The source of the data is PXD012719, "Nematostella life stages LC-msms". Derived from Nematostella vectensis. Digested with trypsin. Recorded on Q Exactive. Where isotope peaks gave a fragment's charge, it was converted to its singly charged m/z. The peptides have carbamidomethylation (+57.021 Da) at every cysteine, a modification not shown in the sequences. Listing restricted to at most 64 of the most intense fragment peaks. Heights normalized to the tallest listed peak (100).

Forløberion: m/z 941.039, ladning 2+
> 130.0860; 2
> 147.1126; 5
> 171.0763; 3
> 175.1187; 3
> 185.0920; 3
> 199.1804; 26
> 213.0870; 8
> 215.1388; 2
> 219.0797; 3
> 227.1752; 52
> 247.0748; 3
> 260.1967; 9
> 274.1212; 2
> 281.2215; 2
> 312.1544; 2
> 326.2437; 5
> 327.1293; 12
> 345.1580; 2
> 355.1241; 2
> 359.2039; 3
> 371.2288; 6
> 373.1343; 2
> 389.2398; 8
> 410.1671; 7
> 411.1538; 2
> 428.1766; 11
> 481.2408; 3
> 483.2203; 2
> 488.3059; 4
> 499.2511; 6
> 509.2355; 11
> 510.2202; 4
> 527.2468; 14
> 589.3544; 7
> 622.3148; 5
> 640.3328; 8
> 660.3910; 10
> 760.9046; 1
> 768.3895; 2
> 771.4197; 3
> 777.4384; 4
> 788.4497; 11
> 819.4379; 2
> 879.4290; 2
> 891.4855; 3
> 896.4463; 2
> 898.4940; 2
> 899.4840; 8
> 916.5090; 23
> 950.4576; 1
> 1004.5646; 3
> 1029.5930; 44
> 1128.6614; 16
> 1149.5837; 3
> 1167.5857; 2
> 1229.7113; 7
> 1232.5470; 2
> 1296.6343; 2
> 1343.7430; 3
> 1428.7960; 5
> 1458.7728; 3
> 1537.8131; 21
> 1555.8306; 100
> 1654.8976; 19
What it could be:
* LLVPDNTVIQQATVELK 99%
PTMs: none
Elemental formula: C84H145N21O27
Explained intensity: 82%
Cleavages seen: 15 of 16
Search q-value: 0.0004
Precursor neutral mass: 1880.063 Da
Fragment annotation: y(14) at 1555.8306, b(2) at 227.1752, y(9) at 1029.5930, a(2) at 199.1804, y(8) at 916.5090, y(14)-18 at 1537.8131, y(15) at 1654.8976, y(10) at 1128.6614, internal-PDNTV at 527.2468, internal-PDN at 327.1293, y(7) at 788.4497, internal-PDNT at 428.1766, y(6) at 660.3910, y(2) at 260.1967, y(8)-17 at 899.4840, internal-PDNTVI at 640.3328, internal-PD at 213.0870, y(3) at 389.2398, y(5) at 589.3544, y(11) at 1229.7113, y(3)-18 at 371.2288, y(1) at 147.1126, b(3) at 326.2437, y(4) at 488.3059, y(7)-17 at 771.4197, y(12) at 1343.7430, y(13) at 1458.7728, internal-PD-28 at 185.0920, y(1)-17 at 130.0860, y(8)-18 at 898.4940, y(15)-17^2+ at 819.4379, internal-VPD at 312.1544